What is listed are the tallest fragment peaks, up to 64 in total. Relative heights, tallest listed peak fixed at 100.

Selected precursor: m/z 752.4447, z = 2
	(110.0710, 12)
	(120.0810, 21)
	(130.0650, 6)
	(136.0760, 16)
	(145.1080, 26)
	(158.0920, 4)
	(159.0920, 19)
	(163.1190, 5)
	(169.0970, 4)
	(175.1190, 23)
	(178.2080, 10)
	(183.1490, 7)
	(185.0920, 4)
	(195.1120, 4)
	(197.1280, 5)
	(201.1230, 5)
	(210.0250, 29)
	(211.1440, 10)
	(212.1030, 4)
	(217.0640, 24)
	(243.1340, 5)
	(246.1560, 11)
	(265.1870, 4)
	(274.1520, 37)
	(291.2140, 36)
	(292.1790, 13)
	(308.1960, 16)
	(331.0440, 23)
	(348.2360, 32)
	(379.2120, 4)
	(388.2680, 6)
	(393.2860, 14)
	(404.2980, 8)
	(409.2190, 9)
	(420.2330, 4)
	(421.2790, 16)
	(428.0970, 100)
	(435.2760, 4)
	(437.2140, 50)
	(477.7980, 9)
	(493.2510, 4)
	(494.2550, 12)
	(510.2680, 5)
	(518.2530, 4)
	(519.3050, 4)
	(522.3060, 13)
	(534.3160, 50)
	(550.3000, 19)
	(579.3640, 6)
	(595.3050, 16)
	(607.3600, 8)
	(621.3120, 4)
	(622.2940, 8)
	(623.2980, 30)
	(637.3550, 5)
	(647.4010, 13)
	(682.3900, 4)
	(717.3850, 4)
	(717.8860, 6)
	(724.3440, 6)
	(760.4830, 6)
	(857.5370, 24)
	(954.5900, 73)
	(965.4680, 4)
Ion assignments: 291.2140 -> y1, 348.2360 -> y2, 534.3160 -> y3, 647.4010 -> y4, 760.4830 -> y5, 857.5370 -> y6, 954.5900 -> y7, 477.7980 -> y7++, 274.1520 -> b1, 437.2140 -> b2, 550.3000 -> b3, 607.3600 -> y9-NH3++, 246.1560 -> a1, 409.2190 -> a2, 522.3060 -> a3, 183.1490 -> internal-IP-CO, 195.1120 -> internal-PP, 211.1440 -> internal-IP, 308.1960 -> internal-IPP, 421.2790 -> internal-IPPL, 136.0760 -> immonium Y, 159.0920 -> immonium W, 145.1080 -> intact tag
Leading candidate: [iTRAQ4plex]-EYIPPLIWGK[iTRAQ4plex]
Conf.: 0.99
Intensity explained: 52%; Protein match: Monoacylglycerol lipase ABHD2 (Abhd2, Q9QXM0); Location: 65-74; Neutral mass: 1502.875 Da

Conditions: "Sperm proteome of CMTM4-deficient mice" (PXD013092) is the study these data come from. The material is from Mus musculus. Conditions of this sample: material: sperm; itraq mix: Cmtm4 knockout and wild type. Proteins were digested with trypsin. Instrument used: Q Exactive.